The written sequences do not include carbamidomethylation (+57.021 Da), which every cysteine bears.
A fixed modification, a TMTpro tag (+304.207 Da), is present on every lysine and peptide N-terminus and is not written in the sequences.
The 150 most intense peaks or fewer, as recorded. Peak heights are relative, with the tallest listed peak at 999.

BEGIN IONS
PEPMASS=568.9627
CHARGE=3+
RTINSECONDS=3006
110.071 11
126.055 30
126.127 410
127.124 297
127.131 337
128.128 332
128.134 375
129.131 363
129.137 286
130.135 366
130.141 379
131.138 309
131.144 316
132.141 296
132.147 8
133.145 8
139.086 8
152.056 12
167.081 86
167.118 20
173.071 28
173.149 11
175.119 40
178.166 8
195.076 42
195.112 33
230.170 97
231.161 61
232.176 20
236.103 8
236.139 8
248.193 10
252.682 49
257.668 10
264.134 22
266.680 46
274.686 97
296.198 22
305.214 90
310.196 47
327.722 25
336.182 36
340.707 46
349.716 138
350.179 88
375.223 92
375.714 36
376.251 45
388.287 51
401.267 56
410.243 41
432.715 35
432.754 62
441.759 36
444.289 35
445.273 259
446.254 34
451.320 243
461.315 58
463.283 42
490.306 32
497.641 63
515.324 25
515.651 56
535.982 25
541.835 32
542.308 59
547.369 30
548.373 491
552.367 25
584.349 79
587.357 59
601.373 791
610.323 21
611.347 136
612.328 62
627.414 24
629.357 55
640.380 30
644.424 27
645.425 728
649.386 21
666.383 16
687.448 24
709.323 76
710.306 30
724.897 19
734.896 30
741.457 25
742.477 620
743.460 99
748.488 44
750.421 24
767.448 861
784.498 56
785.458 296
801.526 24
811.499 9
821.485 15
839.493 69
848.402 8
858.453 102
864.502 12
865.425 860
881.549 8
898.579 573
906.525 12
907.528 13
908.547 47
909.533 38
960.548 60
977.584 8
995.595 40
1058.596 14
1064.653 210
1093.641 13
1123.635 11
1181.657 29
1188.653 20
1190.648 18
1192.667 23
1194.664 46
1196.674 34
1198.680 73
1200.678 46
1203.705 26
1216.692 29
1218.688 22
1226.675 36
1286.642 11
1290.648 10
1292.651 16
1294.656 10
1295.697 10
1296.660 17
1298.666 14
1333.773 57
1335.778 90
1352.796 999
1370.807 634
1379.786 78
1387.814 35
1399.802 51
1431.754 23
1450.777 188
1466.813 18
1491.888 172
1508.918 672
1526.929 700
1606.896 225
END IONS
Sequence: RAS(+79.97)PS(+79.97)PPPK
Reliability: 0.99
Elemental formula: C57[13C]14H121N15[15N]4O24P2
Calculated mass: 1703.8658 Da
Precursor error: +0.3 ppm
Intensity explained: 47%
Bond coverage: 7 of 8
Measured neutral mass: 1703.866 Da
Peak identities: 126.127 = reporter; 127.124 = reporter; 127.131 = reporter; 128.128 = reporter; 128.134 = reporter; 129.131 = reporter; 129.137 = reporter; 130.135 = reporter; 130.141 = reporter; 131.138 = reporter; 131.144 = reporter; 132.141 = reporter; 132.147 = reporter; 133.145 = reporter; 231.161 = b1^2; 266.680 = b2^2; 305.214 = whole tag; 336.182 = y6^3; 349.716 = b4-H3PO4^2; 350.179 = b3^2; 451.320 = y1; 461.315 = b1; 515.324 = b2-NH3; 548.373 = y2; 601.373 = b3-H3PO4; 627.414 = y3-H2O; 645.425 = y3; 742.477 = y4; 811.499 = y5-H3PO4; 865.425 = b5-H3PO4; 908.547 = y6-H3PO4

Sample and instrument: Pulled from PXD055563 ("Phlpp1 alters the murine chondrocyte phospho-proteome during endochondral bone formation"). The specimen is from Mus musculus. The digest was prepared with trypsin. Mass spectrometer used: Orbitrap Fusion Lumos.